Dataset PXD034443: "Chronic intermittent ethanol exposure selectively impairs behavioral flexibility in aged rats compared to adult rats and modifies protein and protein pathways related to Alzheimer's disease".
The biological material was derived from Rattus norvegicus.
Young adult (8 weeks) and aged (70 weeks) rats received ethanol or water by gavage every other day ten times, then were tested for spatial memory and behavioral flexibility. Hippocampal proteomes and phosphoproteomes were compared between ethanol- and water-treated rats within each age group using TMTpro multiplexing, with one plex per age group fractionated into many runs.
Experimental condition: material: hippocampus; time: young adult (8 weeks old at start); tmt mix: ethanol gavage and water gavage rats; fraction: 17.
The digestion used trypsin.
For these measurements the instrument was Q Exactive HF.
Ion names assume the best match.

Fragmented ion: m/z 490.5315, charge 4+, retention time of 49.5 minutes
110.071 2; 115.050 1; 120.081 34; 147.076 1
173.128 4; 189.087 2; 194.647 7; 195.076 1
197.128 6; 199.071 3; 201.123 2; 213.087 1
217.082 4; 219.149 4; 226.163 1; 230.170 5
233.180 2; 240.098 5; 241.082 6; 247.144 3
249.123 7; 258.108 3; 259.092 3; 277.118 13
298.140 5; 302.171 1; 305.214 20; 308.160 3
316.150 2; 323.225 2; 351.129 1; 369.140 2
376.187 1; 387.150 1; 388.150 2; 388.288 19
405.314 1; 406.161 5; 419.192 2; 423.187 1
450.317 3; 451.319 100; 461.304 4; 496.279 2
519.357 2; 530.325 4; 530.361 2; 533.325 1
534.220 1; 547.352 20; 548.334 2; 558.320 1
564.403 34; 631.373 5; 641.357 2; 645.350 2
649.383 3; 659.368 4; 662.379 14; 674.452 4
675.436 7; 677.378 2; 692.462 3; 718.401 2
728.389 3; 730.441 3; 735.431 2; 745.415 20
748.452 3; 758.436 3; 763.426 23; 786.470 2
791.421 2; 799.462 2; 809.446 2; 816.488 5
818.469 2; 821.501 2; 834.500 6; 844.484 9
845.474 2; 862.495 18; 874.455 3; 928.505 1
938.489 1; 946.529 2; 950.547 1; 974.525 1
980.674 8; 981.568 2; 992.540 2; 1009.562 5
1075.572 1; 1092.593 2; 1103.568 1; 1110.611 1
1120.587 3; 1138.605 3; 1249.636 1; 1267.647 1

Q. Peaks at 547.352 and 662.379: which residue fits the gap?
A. The observed gap, 115.027, agrees with the residue mass of aspartate (D), 115.027.

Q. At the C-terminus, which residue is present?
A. K = lysine.

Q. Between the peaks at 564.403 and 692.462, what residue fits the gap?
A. That is a gap of 128.059, so it matches glutamine (Q) (residue mass 128.059).

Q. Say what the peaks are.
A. 451.319 y1 +K(tmtpro) | 226.163 y1^2 | 564.403 y2 +I | 692.462 y3 +Q | 821.501 y4 +E | 950.547 y5 +E | 547.352 b2 +NK(tmtpro) | 662.379 b3 +D | 763.426 b4 +T | 862.495 b5 +V | 1009.562 b6 +F | 1138.605 b7 +E | 1267.647 b8 +E | 674.452 y3-H2O | 675.436 y3-NH3 | 530.325 b2-NH3 | 645.350 b3-NH3 | 745.415 b4-H2O | 844.484 b5-H2O | 845.474 b5-NH3 | 992.540 b6-NH3 | 496.279 b6-H2O^2 | 1120.587 b7-H2O | 1249.636 b8-H2O | 519.357 a2 | 735.431 a4 | 834.500 a5 | 981.568 a6 | 1110.611 a7 | 173.128 int(TV-CO) | 189.087 int(DT-CO) | 199.071 int(DT-H2O) | 201.123 int(TV) | 217.082 int(DT) | 219.149 int(VF-CO) | 240.098 int(EQ-H2O) | 241.082 int(EE-H2O) | 247.144 int(VF) | 249.123 int(FE-CO) | 258.108 int(EQ) | 259.092 int(EE) | 277.118 int(FE) | 298.140 int(DTV-H2O) | 316.150 int(DTV) | 369.140 int(EEQ-H2O) | 376.187 int(VFE) | 387.150 int(EEQ) | 388.150 int(FEE-H2O) | 406.161 int(FEE) | 534.220 int(FEEQ) | 548.334 int(K(tmtpro)D) | 631.373 int(K(tmtpro)DT-H2O) | 649.383 int(K(tmtpro)DT) | 748.452 int(K(tmtpro)DTV) | 120.081 imm. F | 305.214 cleaved tag

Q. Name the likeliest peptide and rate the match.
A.
- NK(tmtpro)DTVFEEQIK(tmtpro): 99%

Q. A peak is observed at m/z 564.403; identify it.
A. Peak at m/z 564.403, assigned y2: the last 2 residues (IK), charge 1+.

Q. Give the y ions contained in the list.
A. y1, y2, y3, y4 and y5.

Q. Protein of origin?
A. Unconventional myosin-Va (Myo5a, Q9QYF3), residues 568 to 578.